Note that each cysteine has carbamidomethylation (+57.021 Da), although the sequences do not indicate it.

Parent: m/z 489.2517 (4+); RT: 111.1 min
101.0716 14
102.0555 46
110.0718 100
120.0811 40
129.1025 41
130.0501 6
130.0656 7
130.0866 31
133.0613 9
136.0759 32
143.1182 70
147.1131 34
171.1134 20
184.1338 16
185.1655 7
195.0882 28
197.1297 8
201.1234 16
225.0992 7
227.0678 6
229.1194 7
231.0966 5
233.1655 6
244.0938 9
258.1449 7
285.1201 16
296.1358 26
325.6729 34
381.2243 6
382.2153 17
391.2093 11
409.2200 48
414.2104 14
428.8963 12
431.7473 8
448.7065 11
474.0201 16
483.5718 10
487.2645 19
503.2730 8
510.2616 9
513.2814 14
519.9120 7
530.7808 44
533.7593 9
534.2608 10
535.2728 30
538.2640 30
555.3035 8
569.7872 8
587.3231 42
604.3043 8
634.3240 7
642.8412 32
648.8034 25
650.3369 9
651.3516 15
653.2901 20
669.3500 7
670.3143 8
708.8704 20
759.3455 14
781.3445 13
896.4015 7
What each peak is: y1 147.1131; y7++ 487.2645; y8++ 530.7808; y9++ 587.3231; y10++ 651.3516; y11++ 708.8704; b2 195.0882; b3 296.1358; b4 409.2200; b5 538.2640; b6 653.2901; b7 781.3445; y1-H2O 129.1025; y1-NH3 130.0866; y2-H2O 258.1449; y10-NH3++ 642.8412; b4-H2O 391.2093; a4 381.2243; internal LS 201.1234; internal SH 225.0992; internal DQ 244.0938; imm Q 101.0716; imm E 102.0555; imm H 110.0718; imm Y 136.0759
Ranking:
#1 HGTLEDQLSHLRQYEK, probability 99%
PTMs: none; Elemental formula: C84H132N26O28; Monoisotopic mass: 1952.9704 Da; Mass error: +3.7 ppm; Matched intensity: 57%; Measured neutral mass: 1952.978 Da; Order not shown by the fragments: H1-G2, H10-E15

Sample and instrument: The sample comes from Homo sapiens. Conditions of this sample: method: Q Exactive, LC-MS/MS. These are HCD spectra.